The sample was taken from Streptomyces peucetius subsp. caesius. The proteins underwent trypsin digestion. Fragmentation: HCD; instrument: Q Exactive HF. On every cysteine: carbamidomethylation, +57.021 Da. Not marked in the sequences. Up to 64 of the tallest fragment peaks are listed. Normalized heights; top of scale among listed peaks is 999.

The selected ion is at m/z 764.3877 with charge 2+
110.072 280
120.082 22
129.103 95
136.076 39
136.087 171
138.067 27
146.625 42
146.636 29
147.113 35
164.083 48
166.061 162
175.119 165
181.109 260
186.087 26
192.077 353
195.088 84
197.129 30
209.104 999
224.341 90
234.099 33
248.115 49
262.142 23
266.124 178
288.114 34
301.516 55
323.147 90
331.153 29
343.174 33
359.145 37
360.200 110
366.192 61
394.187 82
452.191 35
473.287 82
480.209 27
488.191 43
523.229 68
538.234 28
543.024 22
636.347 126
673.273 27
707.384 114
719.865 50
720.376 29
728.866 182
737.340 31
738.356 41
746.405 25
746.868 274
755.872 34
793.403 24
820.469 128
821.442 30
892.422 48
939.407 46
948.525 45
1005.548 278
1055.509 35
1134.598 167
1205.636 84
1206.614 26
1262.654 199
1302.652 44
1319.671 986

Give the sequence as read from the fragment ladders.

The 2+ precursor ion, m/z 764.3877, has neutral mass 1526.761 Da.

The y-ion series, read from the C-terminus, with a start of 19.018 (water plus a proton):
y1 175.119: +156.101 = R
y3 360.200: +185.081 = a gap (could be A + N, or G + Q, in either order)
y4 473.287: +113.087 = L/I
y5 636.347: +163.060 = Y
y6 707.384: +71.037 = A
y7 820.469: +113.085 = L/I
y8 948.525: +128.056 = Q
y9 1005.548: +57.023 = G
y10 1134.598: +129.050 = E
y11 1205.636: +71.038 = A
y12 1262.654: +57.018 = G
y13 1319.671: +57.017 = G
Gap from the last y ion to MH+: 208.10 = a gap (could be A + H, in either order)

The b series is read from the N-terminus and starts from a proton (1.007):
b2 209.104: +208.097 = a gap (could be A + H, in either order)
b3 266.124: +57.020 = G
b4 323.147: +57.023 = G
b5 394.187: +71.040 = A
b6 523.229: +129.042 = E
b(n) 892.422: +369.193 = a stretch of undetermined residues

From these steps alone: [gap 208.097]GGAEGQLAYL[gap 185.081]R. L stands for leucine or isoleucine, which have the same mass.

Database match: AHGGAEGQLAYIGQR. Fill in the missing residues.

AH weighs 208.096, for the gap of 208.097.
GQ weighs 185.080, for the gap of 185.081.
Its calculated mass is 1526.759 Da, and the precursor gives 1526.761.

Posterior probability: 99%
Annotation: y1 (175.119), y3 (360.200), y4 (473.287), y5 (636.347), y6 (707.384), y7 (820.469), y8 (948.525), y9 (1005.548), y10 (1134.598), y11 (1205.636), y12 (1262.654), y13 (1319.671), y14²⁺ (728.866), b2 (209.104), b3 (266.124), b4 (323.147), b5 (394.187), b6 (523.229), b10 (892.422), b11 (1055.509), y3-NH3 (343.174), y13-NH3 (1302.652), y14-H2O²⁺ (719.865), b3-H2O (248.115), a2 (181.109), a5 (366.192), precursor-NH3²⁺ (755.872), GQ internal (186.087), HG internal (195.088), Imm-H (110.072), Imm-Y (136.076)